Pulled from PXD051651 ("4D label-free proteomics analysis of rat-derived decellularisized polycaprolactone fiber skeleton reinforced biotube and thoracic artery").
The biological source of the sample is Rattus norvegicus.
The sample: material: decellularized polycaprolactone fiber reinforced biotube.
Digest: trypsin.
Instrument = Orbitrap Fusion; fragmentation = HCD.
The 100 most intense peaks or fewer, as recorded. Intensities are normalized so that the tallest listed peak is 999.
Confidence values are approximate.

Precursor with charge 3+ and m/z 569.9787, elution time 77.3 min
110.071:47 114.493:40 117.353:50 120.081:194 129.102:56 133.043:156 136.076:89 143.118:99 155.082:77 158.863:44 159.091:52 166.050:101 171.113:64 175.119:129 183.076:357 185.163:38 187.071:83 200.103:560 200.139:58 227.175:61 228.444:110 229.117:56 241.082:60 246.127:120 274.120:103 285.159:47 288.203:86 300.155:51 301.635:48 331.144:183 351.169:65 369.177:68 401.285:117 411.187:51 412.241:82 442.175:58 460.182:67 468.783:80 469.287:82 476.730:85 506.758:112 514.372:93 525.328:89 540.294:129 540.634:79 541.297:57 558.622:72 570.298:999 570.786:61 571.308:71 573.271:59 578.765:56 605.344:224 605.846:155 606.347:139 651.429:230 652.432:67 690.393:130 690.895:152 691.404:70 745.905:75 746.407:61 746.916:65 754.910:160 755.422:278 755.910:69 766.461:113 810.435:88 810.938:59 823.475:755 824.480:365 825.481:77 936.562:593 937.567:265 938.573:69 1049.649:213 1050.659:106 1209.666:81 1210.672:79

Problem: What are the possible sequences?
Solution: AQEGLC(+57.02)IIGDHLLLR [99%]

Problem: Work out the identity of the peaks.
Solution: {"175.119": "y1", "288.203": "y2", "401.285": "y3", "514.372": "y4", "651.429": "y5", "766.461": "y6", "823.475": "y7", "412.241": "y7^2", "936.562": "y8", "468.783": "y8^2", "1049.649": "y9", "525.328": "y9^2", "1209.666": "y10", "605.344": "y10^2", "690.393": "y12^2", "754.910": "y13^2", "200.103": "b2", "745.905": "y13-H2O^2", "810.435": "y14-NH3^2", "183.076": "b2-NH3", "143.118": "GL-CO internal", "171.113": "GL internal", "187.071": "EG internal", "227.175": "II internal", "246.127": "LC(+57.02)-CO internal", "274.120": "LC(+57.02) internal", "300.155": "EGL internal", "331.144": "GLC(+57.02) internal", "460.182": "EGLC(+57.02) internal", "110.071": "imm(H)", "133.043": "imm(C(cam))", "469.287": "y8^2 isotope", "605.846": "y10^2 isotope", "606.347": "y10^2 2nd isotope", "652.432": "y5 isotope", "690.895": "y12^2 isotope", "746.407": "y13-H2O^2 isotope", "810.938": "y14-NH3^2 isotope", "824.480": "y7 isotope", "825.481": "y7 2nd isotope", "937.567": "y8 isotope", "938.573": "y8 2nd isotope", "1050.659": "y9 isotope", "1210.672": "y10 isotope"}

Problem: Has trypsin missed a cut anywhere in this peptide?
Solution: No site was missed.

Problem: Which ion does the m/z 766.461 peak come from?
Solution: That peak, m/z 766.461, is y6: the last 6 residues (DHLLLR), charge 1+.

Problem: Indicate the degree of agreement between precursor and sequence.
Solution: Error in ppm: +0.3 (calculated m/z 569.9785).

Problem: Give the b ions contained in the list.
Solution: b2.